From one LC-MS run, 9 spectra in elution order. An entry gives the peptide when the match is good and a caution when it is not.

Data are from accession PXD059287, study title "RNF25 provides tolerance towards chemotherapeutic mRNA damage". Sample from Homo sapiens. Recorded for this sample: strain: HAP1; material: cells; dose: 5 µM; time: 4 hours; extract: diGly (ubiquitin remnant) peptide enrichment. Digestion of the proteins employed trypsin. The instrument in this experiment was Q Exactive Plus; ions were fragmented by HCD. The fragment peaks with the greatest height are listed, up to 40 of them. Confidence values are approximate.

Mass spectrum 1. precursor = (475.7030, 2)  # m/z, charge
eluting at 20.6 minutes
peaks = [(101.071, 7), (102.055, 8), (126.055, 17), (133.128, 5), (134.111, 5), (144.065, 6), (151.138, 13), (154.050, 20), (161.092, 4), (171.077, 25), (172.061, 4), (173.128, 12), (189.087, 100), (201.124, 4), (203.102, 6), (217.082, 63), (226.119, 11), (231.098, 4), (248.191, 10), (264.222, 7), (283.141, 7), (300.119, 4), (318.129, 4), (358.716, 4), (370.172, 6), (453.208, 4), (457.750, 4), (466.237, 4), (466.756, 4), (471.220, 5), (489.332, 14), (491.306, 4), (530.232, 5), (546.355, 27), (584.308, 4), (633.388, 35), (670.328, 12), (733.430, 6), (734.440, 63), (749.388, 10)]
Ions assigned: no assignments
ID: none found
Observed mass: 949.391 Da

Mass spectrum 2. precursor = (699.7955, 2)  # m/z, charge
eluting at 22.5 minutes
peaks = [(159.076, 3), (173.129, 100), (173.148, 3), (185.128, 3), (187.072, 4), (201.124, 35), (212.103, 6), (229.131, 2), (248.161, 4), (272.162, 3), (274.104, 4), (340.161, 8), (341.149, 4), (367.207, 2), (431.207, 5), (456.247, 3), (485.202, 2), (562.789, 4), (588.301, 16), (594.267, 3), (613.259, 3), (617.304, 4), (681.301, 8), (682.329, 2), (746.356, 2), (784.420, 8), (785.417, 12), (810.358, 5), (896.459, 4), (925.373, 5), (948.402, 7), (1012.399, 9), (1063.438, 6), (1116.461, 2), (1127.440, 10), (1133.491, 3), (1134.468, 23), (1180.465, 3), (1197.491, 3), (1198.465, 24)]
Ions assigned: 431.207 -> y3 +M(ox)EK(+8); 594.267 -> y4 +Y; 681.301 -> y5 +S; 810.358 -> y6 +E; 925.373 -> y7 +D; 1012.399 -> y8 +S; 1127.440 -> y9 +D; 1198.465 -> y10 +A; 201.124 -> b2 +TV; 272.162 -> b3 +A; 367.207 -> y3-CH4SO; 617.304 -> y5-CH4SO; 948.402 -> y8-CH4SO; 1063.438 -> y9-CH4SO; 1134.468 -> y10-CH4SO; 1180.465 -> y10-H2O; 173.129 -> a2; 159.076 -> int AD-CO; 187.072 -> int AD; 274.104 -> int ADS
ID: TVADSDESYM(ox)EK(+8)
Match confidence: 99%
Cleavages seen: 8 of 11
Observed mass: 1397.576 Da

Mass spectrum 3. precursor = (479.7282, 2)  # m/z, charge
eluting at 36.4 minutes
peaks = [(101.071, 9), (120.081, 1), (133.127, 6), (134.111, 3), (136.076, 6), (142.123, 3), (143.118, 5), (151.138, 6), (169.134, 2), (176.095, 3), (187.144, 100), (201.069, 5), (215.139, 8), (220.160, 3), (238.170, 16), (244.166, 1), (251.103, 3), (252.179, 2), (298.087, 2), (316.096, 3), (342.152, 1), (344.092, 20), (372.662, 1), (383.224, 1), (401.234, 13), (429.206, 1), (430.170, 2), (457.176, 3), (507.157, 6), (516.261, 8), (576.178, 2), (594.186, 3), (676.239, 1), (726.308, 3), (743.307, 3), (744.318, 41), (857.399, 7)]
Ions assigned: 151.138 -> y1 +K[+4.0251]; 238.170 -> y2 +S; 401.234 -> y3 +Y; 516.261 -> y4 +D; 744.318 -> y5 +C[+125.0477]; 372.662 -> y5(2+); 857.399 -> y6 +L; 429.206 -> y6(2+); 215.139 -> b2 +TL; 133.127 -> y1-H2O; 134.111 -> y1-NH3; 220.160 -> y2-H2O; 383.224 -> y3-H2O; 726.308 -> y5-H2O; 187.144 -> a2; 251.103 -> int YS; 316.096 -> int C[+125.0477]D-CO; 344.092 -> int C[+125.0477]D; 457.176 -> int LC[+125.0477]D; 507.157 -> int C[+125.0477]DY; 594.186 -> int C[+125.0477]DYS; 136.076 -> immonium Y
ID: TLC[+125.0477]DYSK[+4.0251]
Match confidence: 90%
Observed mass: 957.442 Da

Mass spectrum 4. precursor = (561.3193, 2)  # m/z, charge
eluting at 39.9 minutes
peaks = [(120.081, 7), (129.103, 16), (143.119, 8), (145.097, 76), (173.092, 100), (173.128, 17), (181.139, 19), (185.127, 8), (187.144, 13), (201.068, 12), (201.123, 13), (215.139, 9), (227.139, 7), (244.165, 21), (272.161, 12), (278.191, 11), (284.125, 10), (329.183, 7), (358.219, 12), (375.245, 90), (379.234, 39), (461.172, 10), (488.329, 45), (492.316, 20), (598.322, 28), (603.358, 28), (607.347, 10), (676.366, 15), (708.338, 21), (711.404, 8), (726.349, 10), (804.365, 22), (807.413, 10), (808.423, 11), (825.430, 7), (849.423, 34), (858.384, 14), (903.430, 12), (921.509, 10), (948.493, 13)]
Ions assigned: 181.139 -> y1 +R(+6); 278.191 -> y2 +P; 808.423 -> y7; 921.509 -> y8 +I; 201.123 -> b2 +TV; 173.128 -> a2
ID: TVIQLDSSPR(+6)
Match confidence: 50%
Observed mass: 1120.624 Da

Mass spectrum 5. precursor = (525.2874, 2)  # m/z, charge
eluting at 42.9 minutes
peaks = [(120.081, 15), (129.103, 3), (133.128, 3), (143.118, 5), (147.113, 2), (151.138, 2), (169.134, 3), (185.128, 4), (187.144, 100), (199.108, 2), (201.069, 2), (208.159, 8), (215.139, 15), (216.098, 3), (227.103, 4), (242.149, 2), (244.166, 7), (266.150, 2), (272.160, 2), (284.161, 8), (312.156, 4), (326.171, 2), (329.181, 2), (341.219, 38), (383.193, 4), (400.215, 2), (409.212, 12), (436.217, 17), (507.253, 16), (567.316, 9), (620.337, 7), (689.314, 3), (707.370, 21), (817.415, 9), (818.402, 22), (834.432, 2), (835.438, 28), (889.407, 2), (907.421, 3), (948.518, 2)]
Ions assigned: 151.138 -> y1 +K[+4.0251]; 208.159 -> y2 +G; 436.217 -> y3 +C[+125.0477]; 507.253 -> y4 +A; 620.337 -> y5 +L; 707.370 -> y6 +S; 835.438 -> y7 +Q; 948.518 -> y8 +L; 215.139 -> b2 +TL; 133.128 -> y1-H2O; 817.415 -> y7-H2O; 818.402 -> y7-NH3; 409.212 -> y7-H2O(2+); 326.171 -> b3-NH3; 187.144 -> a2; 185.128 -> int LA; 216.098 -> int QS; 242.149 -> int LQ; 272.160 -> int SLA; 329.181 -> int LQS
ID: TLQSLAC[+125.0477]GK[+4.0251]
Match confidence: 90%
Observed mass: 1048.560 Da

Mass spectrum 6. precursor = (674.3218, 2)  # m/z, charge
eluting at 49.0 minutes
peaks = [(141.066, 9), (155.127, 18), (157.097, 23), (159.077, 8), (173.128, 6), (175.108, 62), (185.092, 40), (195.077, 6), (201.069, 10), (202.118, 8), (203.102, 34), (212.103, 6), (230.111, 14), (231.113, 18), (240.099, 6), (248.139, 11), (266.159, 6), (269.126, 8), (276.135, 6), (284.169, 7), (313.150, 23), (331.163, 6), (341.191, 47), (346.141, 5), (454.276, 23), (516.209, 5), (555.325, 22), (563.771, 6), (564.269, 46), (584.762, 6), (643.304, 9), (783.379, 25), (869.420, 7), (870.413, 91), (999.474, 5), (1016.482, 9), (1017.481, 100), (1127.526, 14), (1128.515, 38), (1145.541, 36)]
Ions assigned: 155.127 -> y1 +K[+8.0142]; 284.169 -> y2 +E; 341.191 -> y3 +G; 454.276 -> y4 +L; 555.325 -> y5 +T; 783.379 -> y6 +C[+125.0477]; 870.413 -> y7 +S; 1017.481 -> y8 +F; 1145.541 -> y9 +Q; 203.102 -> b2 +TT; 331.163 -> b3 +Q; 266.159 -> y2-H2O; 999.474 -> y8-H2O; 1127.526 -> y9-H2O; 1128.515 -> y9-NH3; 564.269 -> y9-H2O(2+); 185.092 -> b2-H2O; 313.150 -> b3-H2O; 175.108 -> a2; 248.139 -> int QF-CO; 276.135 -> int QF
ID: TTQFSC[+125.0477]TLGEK[+8.0142]
Match confidence: 90%
Observed mass: 1346.629 Da

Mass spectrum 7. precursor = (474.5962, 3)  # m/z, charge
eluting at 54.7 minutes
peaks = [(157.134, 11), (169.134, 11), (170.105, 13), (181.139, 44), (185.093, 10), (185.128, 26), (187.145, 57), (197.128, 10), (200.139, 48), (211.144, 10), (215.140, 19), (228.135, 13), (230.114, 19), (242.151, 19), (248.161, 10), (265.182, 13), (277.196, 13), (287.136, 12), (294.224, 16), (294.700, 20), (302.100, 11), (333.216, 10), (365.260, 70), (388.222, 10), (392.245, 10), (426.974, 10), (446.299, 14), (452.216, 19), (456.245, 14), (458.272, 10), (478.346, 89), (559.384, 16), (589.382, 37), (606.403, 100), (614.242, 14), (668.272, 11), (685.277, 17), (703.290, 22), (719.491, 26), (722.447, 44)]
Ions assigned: 181.139 -> y1 +R(+6); 294.224 -> y2 +I; 365.260 -> y3 +A; 478.346 -> y4 +L; 606.403 -> y5 +Q; 719.491 -> y6 +L; 230.114 -> b2 +TQ; 703.290 -> b7; 277.196 -> y2-NH3; 589.382 -> y5-NH3; 614.242 -> b6-H2O; 685.277 -> b7-H2O; 157.134 -> int AL-CO; 185.128 -> int AL; 242.151 -> int LQ; 302.100 -> int DGE
ID: TQDGETALQLAIR(+6)
Match confidence: 99%
Cleavages seen: 7 of 12
Observed mass: 1420.767 Da

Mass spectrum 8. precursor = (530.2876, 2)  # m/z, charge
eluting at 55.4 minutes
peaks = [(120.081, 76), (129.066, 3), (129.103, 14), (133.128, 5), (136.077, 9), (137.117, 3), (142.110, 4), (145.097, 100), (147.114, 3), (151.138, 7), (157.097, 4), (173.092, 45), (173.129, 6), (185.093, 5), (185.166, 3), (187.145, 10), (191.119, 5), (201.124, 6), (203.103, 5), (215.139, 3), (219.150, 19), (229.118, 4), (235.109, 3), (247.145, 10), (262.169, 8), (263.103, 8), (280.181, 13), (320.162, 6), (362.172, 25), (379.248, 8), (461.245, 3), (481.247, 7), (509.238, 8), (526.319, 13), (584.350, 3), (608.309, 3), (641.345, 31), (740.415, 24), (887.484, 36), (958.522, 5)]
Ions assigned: 151.138 -> y1 +K(+4); 280.181 -> y2 +E; 379.248 -> y3 +V; 526.319 -> y4 +F; 641.345 -> y5 +D; 740.415 -> y6 +V; 887.484 -> y7 +F; 958.522 -> y8 +A; 173.092 -> b2 +TA; 320.162 -> b3 +F; 133.128 -> y1-H2O; 262.169 -> y2-H2O; 145.097 -> a2; 201.124 -> int VE-CO; 219.150 -> int FV-CO; 229.118 -> int VE; 235.109 -> int DF-CO; 247.145 -> int FV; 263.103 -> int DF; 362.172 -> int FVD; 509.238 -> int FVDF; 120.081 -> immonium F
ID: TAFVDFVEK(+4)
Match confidence: 99%
Cleavages seen: 8 of 8
Observed mass: 1058.561 Da

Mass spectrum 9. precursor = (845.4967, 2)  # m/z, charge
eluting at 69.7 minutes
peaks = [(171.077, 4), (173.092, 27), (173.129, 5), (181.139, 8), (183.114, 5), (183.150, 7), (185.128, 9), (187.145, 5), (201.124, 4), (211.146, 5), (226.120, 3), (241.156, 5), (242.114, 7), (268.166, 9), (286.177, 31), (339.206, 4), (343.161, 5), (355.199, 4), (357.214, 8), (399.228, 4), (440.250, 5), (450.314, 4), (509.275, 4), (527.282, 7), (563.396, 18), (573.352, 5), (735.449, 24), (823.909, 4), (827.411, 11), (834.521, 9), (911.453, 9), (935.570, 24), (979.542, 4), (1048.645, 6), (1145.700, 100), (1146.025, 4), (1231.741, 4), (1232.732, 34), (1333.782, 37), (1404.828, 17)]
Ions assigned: 181.139 -> y1 +R(+6); 450.314 -> y4 +GIV; 563.396 -> y5 +L; 735.449 -> y7 +GD; 834.521 -> y8 +V; 935.570 -> y9 +T; 1048.645 -> y10 +I; 1145.700 -> y11 +P; 573.352 -> y11(2+); 1232.732 -> y12 +S; 1333.782 -> y13 +T; 1404.828 -> y14 +A; 173.092 -> b2 +TA; 286.177 -> b3 +L; 357.214 -> b4 +A; 268.166 -> b3-H2O; 339.206 -> b4-H2O; 440.250 -> b5-H2O; 527.282 -> b6-H2O; 173.129 -> int TV-CO; 183.114 -> int TV-H2O; 183.150 -> int PI-CO; 185.128 -> int AL; 201.124 -> int TV; 211.146 -> int PI; 343.161 -> int GDLG; 399.228 -> int TSPI
ID: TALATSPITVGDLGIVR(+6)
Match confidence: 99%
Cleavages seen: 12 of 16
Observed mass: 1688.979 Da